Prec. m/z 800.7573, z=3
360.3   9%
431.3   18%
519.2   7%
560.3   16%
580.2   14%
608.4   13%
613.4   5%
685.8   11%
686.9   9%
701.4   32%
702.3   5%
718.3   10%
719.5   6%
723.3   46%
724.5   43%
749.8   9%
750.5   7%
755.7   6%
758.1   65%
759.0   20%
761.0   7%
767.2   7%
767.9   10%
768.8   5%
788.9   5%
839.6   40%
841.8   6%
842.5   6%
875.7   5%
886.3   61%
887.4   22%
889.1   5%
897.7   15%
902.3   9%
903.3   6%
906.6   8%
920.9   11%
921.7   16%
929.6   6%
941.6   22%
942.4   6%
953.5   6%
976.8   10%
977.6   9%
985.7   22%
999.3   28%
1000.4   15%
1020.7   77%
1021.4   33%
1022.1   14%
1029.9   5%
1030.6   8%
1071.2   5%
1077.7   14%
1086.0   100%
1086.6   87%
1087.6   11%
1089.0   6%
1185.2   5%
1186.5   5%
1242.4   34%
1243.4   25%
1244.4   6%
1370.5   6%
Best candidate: TKMSAAQALKKGWLYYEAGQR
Match probability: 0.99
Modified residues: none
Chemical formula: C108H170N30O30S
Precursor mass error: +3.4 ppm
Cleavages seen: 15 of 20
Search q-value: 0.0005
Assignments: [(1086.0, "y19²⁺"), (1020.7, "y18²⁺"), (758.1, "b14²⁺"), (886.3, "y7"), (723.3, "y6"), (839.6, "b15²⁺"), (1242.4, "y10"), (1021.4, "b18²⁺"), (701.4, "b13²⁺"), (999.3, "y8"), (1243.4, "y10 13C"), (985.7, "b17²⁺"), (887.4, "y7 13C"), (941.6, "y16²⁺"), (431.3, "y4"), (560.3, "y5"), (1000.4, "y8 13C"), (580.2, "b11²⁺"), (608.4, "b12²⁺"), (920.9, "b16²⁺"), (685.8, "y11²⁺"), (718.3, "b7"), (976.8, "y17²⁺ or b17-H2O²⁺"), (749.8, "y12²⁺"), (902.3, "b9"), (360.3, "y3"), (1030.6, "b10"), (767.2, "y20³⁺"), (519.2, "b5"), (903.3, "b9 13C"), (841.8, "y14²⁺"), (1370.5, "y11"), (719.5, "b7 13C")]

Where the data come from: Sample species: Homo sapiens. Recorded for this sample: material: cultured cells; health: colorectal cancer; mixed cell lines: SW480 (non-metastatic) and SW620 (metastatic). enzyme=trypsin. Source instrument: LTQ Orbitrap Velos. Fragment tolerance: 0.5 m/z.